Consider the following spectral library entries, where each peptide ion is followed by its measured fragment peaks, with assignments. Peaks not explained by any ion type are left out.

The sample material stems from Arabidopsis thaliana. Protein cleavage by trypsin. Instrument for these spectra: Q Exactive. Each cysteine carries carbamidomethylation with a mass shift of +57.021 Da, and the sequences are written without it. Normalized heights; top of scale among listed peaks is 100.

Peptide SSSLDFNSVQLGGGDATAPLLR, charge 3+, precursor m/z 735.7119
472.203	4	b5-H2O
481.310	5	y4-NH3
498.340	27	y4
569.379	24	y5
619.274	3	b6-H2O
625.843	10	y13-H2O(2+)
637.286	4	b6
670.430	38	y6
723.450	3	y7-H2O
741.469	34	y7
751.324	4	b7
820.345	8	b8-H2O
838.355	7	b8
913.516	16	y9
919.413	7	b9-H2O
937.425	4	b9
952.527	4	y10-H2O
970.535	38	y10
1009.543	10	y11-H2O
1027.556	100	y11
1047.476	6	b10-H2O
1065.491	7	b10
1122.624	4	y12-H2O
1140.640	37	y12
1251.675	7	y13-NH3
1268.700	19	y13
Conf.: 99%

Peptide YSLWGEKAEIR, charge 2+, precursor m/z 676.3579
346.182	18	b3-H2O
494.766	36	y8(2+)
551.309	28	y9(2+)
594.827	17	y10(2+)
616.382	13	y5
802.445	100	y7
988.523	78	y8
1101.607	15	y9
Conf.: 99%

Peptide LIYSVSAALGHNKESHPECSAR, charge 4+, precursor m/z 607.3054
588.610	9	y16(3+)
617.620	47	y17(3+)
650.646	29	y18(3+)
657.803	8	y11(2+)
679.652	39	y19(3+)
719.318	58	y6
726.328	9	y12(2+)
734.006	62	y20(3+)
754.842	56	y13(2+)
811.386	35	y14(2+)
846.902	41	y15(2+)
882.427	16	y16(2+)
925.933	100	y17(2+)
975.470	36	y18(2+)
Conf.: 99%